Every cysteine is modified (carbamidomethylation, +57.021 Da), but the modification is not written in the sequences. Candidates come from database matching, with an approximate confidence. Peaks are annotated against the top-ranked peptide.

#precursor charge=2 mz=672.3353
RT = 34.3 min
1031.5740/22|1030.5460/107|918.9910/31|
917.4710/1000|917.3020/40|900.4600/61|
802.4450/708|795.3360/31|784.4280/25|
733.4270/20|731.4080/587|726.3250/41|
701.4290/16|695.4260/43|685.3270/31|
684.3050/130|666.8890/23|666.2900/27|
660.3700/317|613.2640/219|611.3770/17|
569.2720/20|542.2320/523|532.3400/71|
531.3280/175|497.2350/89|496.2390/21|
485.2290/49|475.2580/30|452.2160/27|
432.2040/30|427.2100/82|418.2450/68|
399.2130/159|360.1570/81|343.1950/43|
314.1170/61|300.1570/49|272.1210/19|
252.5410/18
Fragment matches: 418.2450 = y4; 531.3280 = y5; 660.3700 = y6; 731.4080 = y7; 802.4450 = y8; 917.4710 = y9; 1030.5460 = y10; 314.1170 = b3; 542.2320 = b5; 613.2640 = b6; 684.3050 = b7; 784.4280 = y8-H2O; 666.2900 = b7-H2O; 795.3360 = b8-H2O; 300.1570 = LDA internal
Top candidate: (pyro)-QAMLDAAEISGVR
Assignment confidence: 99%
Runners-up: none
Molecular formula: C56H94N16O20S | Theoretical neutral mass: 1342.6551 Da | Intensity explained: 79% | Bonds covered: 7 of 12 | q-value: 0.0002 | Precursor neutral mass: 1342.656 Da | Order not fixed by the main ion series: Q1-M3, S10-R13

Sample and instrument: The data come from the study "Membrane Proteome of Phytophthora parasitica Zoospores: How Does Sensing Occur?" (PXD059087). The sample material stems from Phytophthora nicotianae. Sample conditions: material: zoospore flagella membrane fraction; time: zoospore stage; medium: V8 liquid medium, then 2% water agar for 7 days, zoospores released in water; extract: membrane-enriched (Mem-PER), SDS-PAGE gel band in-gel tryptic digest. Proteins were cut into peptides with trypsin. Instrument | timsTOF Pro.